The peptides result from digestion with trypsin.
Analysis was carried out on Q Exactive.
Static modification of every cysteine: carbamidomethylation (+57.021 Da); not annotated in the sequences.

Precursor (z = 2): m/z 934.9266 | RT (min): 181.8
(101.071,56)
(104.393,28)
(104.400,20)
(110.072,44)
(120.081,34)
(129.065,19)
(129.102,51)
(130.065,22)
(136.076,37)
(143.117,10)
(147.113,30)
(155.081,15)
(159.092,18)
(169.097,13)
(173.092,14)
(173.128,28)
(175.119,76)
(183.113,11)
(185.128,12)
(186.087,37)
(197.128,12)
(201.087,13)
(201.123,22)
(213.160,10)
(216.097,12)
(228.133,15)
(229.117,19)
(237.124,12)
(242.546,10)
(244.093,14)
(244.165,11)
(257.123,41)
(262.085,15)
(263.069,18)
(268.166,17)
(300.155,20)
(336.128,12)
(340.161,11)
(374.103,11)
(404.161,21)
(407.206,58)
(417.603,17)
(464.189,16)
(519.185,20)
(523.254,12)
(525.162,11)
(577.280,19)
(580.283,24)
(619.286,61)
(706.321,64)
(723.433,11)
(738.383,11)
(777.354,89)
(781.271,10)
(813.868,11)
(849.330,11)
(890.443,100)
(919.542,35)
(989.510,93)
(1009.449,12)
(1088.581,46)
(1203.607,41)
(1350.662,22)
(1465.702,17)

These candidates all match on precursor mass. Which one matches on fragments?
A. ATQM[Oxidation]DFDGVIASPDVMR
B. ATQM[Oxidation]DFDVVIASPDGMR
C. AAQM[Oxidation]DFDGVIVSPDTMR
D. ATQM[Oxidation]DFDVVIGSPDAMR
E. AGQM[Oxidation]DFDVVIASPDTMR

Result: E, AGQM[Oxidation]DFDVVIASPDTMR. The counts of b and y ions that match are 3 for A, 3 for B, 4 for C, 3 for D and 16 for E.

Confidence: 0.99
Ions assigned:
y8 890.44
y9 989.51
y7 777.35
y1 175.12
y6 706.32
y5 619.29
y3 407.21
a2 101.07
y10 1088.58
b3 257.12
y11 1203.61
int GQ 186.09
imm(F) 120.08
y12 1350.66
b4 404.16
b5 519.19
b2 129.07
int M[Oxidation]D 263.07
y13 1465.70
int IA 185.13
int M[Oxidation]DFD 525.16
b4-CH4SO 340.16
b7 781.27
int VI 213.16